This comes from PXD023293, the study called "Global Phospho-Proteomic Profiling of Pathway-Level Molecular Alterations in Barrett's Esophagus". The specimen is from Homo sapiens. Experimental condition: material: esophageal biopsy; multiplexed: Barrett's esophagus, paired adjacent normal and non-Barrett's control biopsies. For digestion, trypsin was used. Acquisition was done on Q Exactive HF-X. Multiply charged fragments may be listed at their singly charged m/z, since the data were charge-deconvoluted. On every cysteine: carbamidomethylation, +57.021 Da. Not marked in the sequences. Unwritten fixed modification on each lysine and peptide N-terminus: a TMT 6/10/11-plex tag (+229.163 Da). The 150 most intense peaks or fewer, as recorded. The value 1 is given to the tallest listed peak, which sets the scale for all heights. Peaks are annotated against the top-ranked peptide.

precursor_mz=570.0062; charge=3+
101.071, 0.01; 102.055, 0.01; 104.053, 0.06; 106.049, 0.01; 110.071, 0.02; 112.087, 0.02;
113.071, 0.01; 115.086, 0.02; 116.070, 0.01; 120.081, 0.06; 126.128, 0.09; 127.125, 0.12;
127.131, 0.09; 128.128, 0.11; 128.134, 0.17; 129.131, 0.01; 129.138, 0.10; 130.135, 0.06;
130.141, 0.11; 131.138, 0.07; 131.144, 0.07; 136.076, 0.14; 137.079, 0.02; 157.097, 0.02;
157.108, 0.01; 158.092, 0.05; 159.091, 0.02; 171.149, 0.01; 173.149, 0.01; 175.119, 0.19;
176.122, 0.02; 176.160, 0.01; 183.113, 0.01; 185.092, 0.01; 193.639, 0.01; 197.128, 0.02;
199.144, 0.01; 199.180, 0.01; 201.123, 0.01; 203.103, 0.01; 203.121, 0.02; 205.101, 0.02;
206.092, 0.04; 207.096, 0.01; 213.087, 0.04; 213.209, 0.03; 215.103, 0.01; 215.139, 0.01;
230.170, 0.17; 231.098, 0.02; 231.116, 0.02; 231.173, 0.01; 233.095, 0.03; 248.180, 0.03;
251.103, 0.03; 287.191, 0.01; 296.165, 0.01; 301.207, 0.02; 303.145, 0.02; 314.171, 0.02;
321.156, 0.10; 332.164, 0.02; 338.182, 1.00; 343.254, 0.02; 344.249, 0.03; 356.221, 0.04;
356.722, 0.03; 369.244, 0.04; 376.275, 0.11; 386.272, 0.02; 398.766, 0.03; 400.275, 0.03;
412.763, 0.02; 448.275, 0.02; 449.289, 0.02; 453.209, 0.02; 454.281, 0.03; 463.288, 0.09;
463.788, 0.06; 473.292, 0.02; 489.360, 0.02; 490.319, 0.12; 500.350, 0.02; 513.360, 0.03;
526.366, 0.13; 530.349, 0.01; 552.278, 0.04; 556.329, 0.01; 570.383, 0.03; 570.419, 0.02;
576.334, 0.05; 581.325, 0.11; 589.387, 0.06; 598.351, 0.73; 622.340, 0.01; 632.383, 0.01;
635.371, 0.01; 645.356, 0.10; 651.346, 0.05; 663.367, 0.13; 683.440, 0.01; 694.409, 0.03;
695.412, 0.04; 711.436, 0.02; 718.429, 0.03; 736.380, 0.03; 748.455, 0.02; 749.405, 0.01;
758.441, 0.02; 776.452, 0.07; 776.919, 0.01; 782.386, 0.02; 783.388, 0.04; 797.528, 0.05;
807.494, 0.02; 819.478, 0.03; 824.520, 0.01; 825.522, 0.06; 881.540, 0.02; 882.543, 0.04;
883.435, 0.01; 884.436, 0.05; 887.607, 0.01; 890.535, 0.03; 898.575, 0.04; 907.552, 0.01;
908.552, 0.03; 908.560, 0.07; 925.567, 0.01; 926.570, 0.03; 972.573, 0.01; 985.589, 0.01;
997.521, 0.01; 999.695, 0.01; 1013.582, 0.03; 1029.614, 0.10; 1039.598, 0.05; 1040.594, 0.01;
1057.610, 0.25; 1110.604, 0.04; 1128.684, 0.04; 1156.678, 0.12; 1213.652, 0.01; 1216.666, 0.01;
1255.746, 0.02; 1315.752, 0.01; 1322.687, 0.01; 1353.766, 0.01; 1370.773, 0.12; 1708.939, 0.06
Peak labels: y1 +K at 376.275, y2 +N at 490.319, y3 +V at 589.387, y4 +E at 718.429, y5 +T at 819.478, b1 +A at 301.207, b2 +F at 448.275, b3 +Q at 576.334, b4 +S at 663.367, b5 +L at 776.452, y2-NH3 at 473.292, b4-H2O at 645.356, b5-H2O at 758.441, b7-H2O at 972.573, a4 at 635.371, a5 at 748.455, imm(Q) at 101.071, imm(E) at 102.055, imm(F) at 120.081, cleaved tag at 230.170, reporter at 126.128, reporter at 127.125, reporter at 127.131, reporter at 128.128, reporter at 128.134, reporter at 129.131, reporter at 129.138, reporter at 130.135, reporter at 130.141, reporter at 131.138, reporter at 131.144, cleaved tag M+1 at 231.173
Peptide call: AFQSLLTEVNK
Chance of being right: 90%
Theoretical neutral mass: 1706.9973 Da; Matched intensity: 27%; Protein match: Serpin B9 (SERPINB9, P50453); Residues: 69-79; Species: Homo sapiens; Stretches of unproven order: none